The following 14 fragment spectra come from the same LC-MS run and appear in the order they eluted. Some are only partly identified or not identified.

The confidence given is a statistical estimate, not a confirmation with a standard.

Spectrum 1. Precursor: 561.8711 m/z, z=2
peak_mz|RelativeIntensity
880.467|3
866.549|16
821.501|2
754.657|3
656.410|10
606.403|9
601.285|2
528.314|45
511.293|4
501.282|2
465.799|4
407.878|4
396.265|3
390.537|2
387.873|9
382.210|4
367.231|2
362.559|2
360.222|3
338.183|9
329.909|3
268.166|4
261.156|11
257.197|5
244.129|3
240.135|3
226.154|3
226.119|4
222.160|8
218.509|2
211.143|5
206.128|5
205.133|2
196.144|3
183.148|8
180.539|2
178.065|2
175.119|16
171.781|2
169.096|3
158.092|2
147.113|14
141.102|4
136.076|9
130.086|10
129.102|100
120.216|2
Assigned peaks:
147.113	y1 +K
261.156	y2 +N
360.222	y3 +V
528.314	y5 +PA
656.410	y6 +K
866.549	y8 +PL
257.197	b2 +KK
129.102	y1-H2O
130.086	y1-NH3
244.129	y2-NH3
511.293	y5-NH3
268.166	internal PAV
382.210	internal PAVN
Top candidate: KKPLKPAVNK (95%)
Error: -0.7 ppm
Share of listed intensity explained: 61%
Cleavages seen: 6 of 9

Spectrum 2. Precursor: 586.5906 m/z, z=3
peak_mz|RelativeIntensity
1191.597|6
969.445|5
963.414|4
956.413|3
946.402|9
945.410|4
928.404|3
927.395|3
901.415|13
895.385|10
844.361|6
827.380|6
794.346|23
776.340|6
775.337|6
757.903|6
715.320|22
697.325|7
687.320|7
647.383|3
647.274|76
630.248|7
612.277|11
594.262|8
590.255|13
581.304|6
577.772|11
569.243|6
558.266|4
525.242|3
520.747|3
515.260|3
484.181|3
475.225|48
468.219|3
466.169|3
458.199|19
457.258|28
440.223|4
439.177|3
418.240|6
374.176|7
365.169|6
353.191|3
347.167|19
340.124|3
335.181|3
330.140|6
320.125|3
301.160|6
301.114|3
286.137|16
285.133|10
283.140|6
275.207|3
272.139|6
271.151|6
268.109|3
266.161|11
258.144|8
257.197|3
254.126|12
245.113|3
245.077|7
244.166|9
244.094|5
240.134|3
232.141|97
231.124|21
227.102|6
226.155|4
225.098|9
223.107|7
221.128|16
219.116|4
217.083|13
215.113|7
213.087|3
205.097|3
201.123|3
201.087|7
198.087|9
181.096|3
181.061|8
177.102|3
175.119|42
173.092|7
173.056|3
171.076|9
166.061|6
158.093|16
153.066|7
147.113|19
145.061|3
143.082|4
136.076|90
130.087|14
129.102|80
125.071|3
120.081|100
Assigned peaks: none
Top candidate: no reliable match

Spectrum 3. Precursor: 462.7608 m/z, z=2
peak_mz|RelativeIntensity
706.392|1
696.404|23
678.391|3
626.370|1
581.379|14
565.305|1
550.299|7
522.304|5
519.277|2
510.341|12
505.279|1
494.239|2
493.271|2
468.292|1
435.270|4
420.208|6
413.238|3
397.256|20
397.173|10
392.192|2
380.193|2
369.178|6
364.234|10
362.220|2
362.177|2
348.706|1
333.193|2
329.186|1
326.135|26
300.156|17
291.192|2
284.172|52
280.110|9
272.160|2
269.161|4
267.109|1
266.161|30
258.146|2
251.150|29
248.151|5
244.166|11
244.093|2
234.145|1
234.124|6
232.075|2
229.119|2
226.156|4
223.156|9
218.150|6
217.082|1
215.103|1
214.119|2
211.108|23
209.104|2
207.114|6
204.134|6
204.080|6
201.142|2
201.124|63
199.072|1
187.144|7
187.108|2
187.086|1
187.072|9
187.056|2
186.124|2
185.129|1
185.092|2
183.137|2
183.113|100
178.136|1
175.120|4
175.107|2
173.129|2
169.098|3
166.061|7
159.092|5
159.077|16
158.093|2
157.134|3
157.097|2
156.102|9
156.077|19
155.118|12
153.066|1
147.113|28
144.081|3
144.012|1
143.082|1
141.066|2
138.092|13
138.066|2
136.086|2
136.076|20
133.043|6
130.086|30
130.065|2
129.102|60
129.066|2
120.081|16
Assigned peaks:
147.113	y1 +K
284.172	y2 +H
397.256	y3 +L
510.341	y4 +L
581.379	y5 +A
291.192	y5^2+
696.404	y6 +D
348.706	y6^2+
229.119	b2 +EV
129.102	y1-H2O
130.086	y1-NH3
266.161	y2-H2O
678.391	y6-H2O
211.108	b2-H2O
326.135	b3-H2O
397.173	b4-H2O
201.124	a2
300.156	internal DAL
364.234	internal LLH
413.238	internal DALL
435.270	internal ALLH
Top candidate: EVDALLHK (95%)
Error: -0.6 ppm
Share of listed intensity explained: 49%
Cleavages seen: 6 of 7

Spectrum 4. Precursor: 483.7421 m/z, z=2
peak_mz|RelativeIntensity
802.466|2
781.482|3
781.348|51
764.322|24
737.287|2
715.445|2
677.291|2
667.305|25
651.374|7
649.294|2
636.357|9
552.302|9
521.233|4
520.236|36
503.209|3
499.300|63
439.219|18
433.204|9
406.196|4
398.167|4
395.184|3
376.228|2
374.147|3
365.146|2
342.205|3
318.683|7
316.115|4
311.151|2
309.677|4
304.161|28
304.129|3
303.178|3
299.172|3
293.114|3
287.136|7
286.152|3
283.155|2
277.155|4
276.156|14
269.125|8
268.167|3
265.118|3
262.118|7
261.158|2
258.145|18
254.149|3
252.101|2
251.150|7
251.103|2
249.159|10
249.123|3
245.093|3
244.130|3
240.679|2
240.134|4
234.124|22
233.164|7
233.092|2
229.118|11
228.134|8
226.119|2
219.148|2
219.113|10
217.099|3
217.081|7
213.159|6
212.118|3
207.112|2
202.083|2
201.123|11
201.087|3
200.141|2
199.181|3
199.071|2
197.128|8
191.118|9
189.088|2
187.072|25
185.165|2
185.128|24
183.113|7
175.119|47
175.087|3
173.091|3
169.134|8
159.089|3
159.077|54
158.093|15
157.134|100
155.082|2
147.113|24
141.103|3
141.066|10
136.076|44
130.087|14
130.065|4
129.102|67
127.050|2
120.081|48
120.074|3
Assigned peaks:
175.119	y1 +R
304.161	y2 +E
433.204	y3 +E
520.236	y4 +S
667.305	y5 +F
781.348	y6 +N
185.128	b2 +AL
299.172	b3 +N
158.093	y1-NH3
286.152	y2-H2O
287.136	y2-NH3
503.209	y4-NH3
649.294	y5-H2O
764.322	y6-NH3
157.134	a2
120.081	immonium F
Top candidate: ALNFSEER via the M+1 peak (90%)
Share of listed intensity explained: 39%
Cleavages seen: 6 of 7

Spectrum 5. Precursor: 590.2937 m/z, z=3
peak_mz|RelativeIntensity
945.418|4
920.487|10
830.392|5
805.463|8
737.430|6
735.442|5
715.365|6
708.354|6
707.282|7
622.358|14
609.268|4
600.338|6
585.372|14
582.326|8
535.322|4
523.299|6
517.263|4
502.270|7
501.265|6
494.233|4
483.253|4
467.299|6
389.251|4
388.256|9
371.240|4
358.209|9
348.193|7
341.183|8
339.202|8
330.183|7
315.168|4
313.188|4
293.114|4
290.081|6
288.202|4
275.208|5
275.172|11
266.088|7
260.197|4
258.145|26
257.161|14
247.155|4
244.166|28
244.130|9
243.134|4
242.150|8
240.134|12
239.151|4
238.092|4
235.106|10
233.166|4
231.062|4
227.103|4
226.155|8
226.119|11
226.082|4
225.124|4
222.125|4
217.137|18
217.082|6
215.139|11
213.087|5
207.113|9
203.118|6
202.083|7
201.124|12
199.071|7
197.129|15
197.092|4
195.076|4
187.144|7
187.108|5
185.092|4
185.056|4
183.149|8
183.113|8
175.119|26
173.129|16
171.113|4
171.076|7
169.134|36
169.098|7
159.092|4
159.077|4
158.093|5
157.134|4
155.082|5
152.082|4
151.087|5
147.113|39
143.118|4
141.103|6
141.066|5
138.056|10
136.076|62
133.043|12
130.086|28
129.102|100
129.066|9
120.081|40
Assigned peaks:
147.113	y1 +K
275.172	y2 +Q
388.256	y3 +I
535.322	y4 +F
622.358	y5 +S
735.442	y6 +I
502.270	b4
129.102	y1-H2O
130.086	y1-NH3
257.161	y2-H2O
258.145	y2-NH3
609.268	b10-NH3^2+
217.137	a2
330.183	internal ISF-H2O
348.193	internal ISF
120.081	immonium F
133.043	immonium C(cam)
Top candidate: LMKEENC(cam)EISFIQK (98%)
Error: +3.2 ppm
Share of listed intensity explained: 35%
Cleavages seen: 7 of 13

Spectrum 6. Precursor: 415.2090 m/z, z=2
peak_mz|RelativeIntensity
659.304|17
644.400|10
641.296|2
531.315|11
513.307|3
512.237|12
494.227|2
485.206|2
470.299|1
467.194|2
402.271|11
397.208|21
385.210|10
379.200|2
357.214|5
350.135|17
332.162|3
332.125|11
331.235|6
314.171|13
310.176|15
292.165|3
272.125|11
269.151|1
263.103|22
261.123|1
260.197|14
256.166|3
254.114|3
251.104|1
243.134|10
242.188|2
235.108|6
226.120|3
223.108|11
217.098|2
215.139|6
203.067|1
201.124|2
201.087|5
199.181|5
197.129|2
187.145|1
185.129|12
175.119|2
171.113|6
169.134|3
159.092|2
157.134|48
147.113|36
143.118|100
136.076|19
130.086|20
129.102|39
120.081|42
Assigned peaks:
147.113	y1 +K
310.176	y2 +Y
397.208	y3 +S
512.237	y4 +D
659.304	y5 +F
171.113	b2 +GI
129.102	y1-H2O
130.086	y1-NH3
292.165	y2-H2O
379.200	y3-H2O
494.227	y4-H2O
641.296	y5-H2O
143.118	a2
203.067	internal DS
223.108	internal SY-CO
235.108	internal FD-CO
251.104	internal SY
263.103	internal FD
332.125	internal FDS-H2O
350.135	internal FDS
120.081	immonium F
136.076	immonium Y
Top candidate: GIFDSYK (90%)
Error: +2.0 ppm
Share of listed intensity explained: 65%
Cleavages seen: 5 of 6
Probably co-isolated: ALIEAALK, charge 2, m/z 414.76; its peaks: b2 185.129, y2 260.197, y3 331.235, y4 402.271, y5 531.315, y6 644.400

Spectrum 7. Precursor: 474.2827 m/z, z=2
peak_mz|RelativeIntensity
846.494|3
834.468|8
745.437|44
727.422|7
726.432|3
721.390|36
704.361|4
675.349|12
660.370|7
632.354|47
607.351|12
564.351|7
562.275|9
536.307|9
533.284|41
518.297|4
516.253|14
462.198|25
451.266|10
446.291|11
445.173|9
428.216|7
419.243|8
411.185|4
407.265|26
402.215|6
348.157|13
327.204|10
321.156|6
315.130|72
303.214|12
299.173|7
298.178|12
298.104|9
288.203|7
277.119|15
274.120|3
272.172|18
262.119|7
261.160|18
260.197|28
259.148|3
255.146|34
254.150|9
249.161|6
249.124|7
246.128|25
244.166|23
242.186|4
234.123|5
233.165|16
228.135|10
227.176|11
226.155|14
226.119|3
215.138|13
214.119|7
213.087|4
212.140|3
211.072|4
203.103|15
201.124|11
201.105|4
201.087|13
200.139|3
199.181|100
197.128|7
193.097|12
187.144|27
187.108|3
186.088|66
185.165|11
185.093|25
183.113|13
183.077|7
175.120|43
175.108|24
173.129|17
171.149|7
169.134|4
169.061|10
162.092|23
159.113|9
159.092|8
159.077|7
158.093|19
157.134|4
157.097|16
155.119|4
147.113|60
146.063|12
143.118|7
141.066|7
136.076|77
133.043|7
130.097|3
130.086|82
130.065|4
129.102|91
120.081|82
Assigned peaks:
147.113	y1 +K
260.197	y2 +I
407.265	y3 +F
536.307	y4 +E
607.351	y5 +A
721.390	y6 +N
834.468	y7 +I
227.176	b2 +II
129.102	y1-H2O
130.086	y1-NH3
242.186	y2-H2O
518.297	y4-H2O
704.361	y6-NH3
199.181	a2
299.173	internal INA
315.130	internal NAE
348.157	internal AEF
428.216	internal INAE
462.198	internal NAEF
120.081	immonium F
Top candidate: IINAEFIK (99%)
Error: +2.2 ppm
Share of listed intensity explained: 39%
Cleavages seen: 7 of 7

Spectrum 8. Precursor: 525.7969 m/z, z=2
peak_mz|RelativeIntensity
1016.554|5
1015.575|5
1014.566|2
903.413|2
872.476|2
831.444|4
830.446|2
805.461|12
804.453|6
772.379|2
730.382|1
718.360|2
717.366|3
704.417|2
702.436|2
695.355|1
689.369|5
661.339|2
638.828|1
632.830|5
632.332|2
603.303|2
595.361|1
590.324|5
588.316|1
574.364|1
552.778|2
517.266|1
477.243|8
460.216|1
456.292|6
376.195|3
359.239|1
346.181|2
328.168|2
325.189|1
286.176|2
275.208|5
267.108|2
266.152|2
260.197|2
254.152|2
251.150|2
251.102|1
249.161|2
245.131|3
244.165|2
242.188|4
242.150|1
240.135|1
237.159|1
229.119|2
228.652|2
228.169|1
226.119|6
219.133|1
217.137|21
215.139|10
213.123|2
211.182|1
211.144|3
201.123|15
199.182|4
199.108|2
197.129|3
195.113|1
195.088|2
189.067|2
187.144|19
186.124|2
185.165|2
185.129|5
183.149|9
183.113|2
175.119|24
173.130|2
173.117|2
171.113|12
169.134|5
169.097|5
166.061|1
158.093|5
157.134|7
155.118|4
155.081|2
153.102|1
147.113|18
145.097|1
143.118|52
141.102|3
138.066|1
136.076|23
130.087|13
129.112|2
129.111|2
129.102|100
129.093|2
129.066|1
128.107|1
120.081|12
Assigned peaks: none
Top candidate: no confident match
Part of the spectrum fits: MITLITGGSR, charge 2, m/z 524.80; its peaks: y1 175.119, b2 245.131, b3 346.181, y4 376.195, y5 477.243, y6 590.324, y8 804.453

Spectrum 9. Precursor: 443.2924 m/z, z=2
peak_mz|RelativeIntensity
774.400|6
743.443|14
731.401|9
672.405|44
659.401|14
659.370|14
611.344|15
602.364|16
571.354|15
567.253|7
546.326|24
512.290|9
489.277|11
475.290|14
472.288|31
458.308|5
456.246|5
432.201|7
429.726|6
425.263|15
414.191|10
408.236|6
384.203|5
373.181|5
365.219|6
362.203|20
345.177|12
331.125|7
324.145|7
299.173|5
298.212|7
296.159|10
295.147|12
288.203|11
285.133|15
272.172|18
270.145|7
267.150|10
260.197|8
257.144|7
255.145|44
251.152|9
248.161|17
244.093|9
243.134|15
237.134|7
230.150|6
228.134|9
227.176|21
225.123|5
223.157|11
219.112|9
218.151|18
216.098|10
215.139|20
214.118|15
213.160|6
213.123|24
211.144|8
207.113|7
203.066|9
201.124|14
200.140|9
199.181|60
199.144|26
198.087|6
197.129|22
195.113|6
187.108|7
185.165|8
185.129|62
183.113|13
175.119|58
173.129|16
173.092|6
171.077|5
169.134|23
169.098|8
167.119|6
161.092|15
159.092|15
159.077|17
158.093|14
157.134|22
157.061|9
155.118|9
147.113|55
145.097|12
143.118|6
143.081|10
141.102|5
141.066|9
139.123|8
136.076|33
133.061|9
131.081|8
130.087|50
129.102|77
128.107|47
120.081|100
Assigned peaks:
147.113	y1 +K
248.161	y2 +T
362.203	y3 +N
475.290	y4 +L
546.326	y5 +A
227.176	b2 +LL
129.102	y1-H2O
130.087	y1-NH3
230.150	y2-H2O
345.177	y3-NH3
199.181	a2
Top candidate: LLIALNTK (95%)
Error: +0.8 ppm
Share of listed intensity explained: 22%
Cleavages seen: 6 of 7

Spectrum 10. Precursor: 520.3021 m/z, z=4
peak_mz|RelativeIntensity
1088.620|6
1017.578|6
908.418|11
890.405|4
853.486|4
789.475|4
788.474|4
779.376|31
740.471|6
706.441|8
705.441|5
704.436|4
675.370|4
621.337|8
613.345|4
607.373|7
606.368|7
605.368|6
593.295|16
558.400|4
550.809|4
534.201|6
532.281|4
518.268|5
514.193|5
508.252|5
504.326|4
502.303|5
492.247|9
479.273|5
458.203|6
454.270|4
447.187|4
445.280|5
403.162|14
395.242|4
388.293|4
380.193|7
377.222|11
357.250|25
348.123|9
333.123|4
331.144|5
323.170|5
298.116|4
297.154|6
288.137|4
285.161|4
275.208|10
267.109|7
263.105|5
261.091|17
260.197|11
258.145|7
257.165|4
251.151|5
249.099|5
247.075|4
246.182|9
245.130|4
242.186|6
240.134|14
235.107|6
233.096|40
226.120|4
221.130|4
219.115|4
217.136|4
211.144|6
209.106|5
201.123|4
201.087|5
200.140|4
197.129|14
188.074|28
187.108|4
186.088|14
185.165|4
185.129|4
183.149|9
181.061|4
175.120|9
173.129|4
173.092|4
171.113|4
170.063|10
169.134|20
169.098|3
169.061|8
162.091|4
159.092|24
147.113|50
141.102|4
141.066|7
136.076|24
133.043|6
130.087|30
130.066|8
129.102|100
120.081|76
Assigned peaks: none
Top candidate: none found
Part of the spectrum fits: MEWTDMVK, charge 2, m/z 520.23; its peaks: y1 147.113, y2 246.182, b2 261.091, y3 377.222, y4 492.247, y5 593.295, y6 779.376, y7 908.418

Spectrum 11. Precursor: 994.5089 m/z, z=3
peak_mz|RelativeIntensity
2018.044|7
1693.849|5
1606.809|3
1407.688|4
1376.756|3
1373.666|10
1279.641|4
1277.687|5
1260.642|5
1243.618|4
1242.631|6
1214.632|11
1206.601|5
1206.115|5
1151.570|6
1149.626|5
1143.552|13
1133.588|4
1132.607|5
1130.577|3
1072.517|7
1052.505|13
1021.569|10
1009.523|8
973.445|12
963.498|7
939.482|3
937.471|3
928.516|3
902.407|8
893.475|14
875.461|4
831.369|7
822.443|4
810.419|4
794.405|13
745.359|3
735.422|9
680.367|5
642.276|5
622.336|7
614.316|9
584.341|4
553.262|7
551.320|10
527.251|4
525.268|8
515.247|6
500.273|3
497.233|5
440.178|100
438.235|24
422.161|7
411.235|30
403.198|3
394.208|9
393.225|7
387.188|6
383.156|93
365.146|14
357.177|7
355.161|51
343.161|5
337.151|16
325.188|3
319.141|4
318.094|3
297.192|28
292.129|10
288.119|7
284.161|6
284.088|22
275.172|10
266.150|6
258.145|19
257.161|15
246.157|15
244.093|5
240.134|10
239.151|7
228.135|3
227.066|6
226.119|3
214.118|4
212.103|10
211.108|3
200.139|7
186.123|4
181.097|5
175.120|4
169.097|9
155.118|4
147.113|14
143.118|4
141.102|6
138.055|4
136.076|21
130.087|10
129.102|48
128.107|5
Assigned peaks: none
Top candidate: no confident match

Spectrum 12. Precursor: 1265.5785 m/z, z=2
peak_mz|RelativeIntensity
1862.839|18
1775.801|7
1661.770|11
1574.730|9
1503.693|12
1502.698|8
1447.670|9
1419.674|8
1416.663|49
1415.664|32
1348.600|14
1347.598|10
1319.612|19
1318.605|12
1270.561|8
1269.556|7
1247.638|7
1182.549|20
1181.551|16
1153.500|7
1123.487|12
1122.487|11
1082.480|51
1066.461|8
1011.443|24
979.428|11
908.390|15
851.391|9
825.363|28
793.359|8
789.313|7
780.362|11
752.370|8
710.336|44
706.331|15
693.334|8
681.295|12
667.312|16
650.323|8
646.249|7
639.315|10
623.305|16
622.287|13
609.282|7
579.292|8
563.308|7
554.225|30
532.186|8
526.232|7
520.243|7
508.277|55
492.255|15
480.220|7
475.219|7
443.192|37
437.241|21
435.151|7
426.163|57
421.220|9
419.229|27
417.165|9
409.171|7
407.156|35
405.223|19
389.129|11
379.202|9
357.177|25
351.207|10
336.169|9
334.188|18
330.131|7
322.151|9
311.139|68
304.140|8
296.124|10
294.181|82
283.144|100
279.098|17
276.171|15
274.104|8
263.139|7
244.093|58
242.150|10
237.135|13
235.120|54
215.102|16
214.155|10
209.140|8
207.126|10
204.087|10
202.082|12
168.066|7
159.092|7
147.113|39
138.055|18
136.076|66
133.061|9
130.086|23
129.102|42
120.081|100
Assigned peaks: none
Top candidate: no reliable match

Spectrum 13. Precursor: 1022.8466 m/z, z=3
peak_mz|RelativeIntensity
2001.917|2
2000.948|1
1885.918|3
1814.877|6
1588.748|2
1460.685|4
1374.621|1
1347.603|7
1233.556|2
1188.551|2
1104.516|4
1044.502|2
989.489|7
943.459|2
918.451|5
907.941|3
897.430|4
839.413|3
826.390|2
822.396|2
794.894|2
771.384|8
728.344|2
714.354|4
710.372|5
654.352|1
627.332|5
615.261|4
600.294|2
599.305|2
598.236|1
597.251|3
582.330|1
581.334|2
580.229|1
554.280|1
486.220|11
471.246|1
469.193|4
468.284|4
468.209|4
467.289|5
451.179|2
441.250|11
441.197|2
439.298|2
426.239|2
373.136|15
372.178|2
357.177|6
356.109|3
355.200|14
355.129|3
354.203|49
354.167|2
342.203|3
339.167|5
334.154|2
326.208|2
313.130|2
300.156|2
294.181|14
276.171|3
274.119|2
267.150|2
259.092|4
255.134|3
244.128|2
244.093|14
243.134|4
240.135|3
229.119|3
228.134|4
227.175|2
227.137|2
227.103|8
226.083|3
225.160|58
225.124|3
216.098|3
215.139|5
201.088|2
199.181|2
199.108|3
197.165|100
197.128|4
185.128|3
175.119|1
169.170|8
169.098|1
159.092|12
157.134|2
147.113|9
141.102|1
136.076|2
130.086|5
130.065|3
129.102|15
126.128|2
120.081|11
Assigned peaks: none
Top candidate: unassigned

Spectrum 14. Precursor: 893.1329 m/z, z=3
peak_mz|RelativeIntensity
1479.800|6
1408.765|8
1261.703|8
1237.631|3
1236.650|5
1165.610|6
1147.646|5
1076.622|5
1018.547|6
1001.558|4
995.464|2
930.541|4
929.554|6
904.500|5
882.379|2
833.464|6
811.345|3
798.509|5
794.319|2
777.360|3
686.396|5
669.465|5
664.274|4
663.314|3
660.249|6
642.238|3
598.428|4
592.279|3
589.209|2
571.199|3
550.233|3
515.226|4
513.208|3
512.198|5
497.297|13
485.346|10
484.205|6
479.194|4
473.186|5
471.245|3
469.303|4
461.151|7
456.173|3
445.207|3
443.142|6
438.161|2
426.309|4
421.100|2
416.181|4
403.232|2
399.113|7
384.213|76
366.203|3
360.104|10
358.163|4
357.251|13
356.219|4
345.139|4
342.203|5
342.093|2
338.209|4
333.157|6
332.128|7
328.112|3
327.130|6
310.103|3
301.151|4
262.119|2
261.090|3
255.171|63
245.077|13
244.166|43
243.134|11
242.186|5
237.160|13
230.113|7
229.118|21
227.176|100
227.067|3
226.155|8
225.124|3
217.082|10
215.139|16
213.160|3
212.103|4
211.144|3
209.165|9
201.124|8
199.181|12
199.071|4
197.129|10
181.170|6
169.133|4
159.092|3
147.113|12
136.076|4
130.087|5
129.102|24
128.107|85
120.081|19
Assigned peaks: none
Top candidate: no peptide assigned

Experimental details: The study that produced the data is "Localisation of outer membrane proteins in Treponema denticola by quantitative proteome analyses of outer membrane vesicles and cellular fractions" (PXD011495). Biological source: Treponema denticola ATCC 35405. SDS-PAGE for 6 min, in-gel trypsin digestion, Orbitrap (Q Exactive) LC-MS/MS, label-free quantification with MaxQuant. Sample details: strain: ATCC 35405. Cleavage enzyme: trypsin. Spectra were acquired by HCD fragmentation; the instrument was Q Exactive.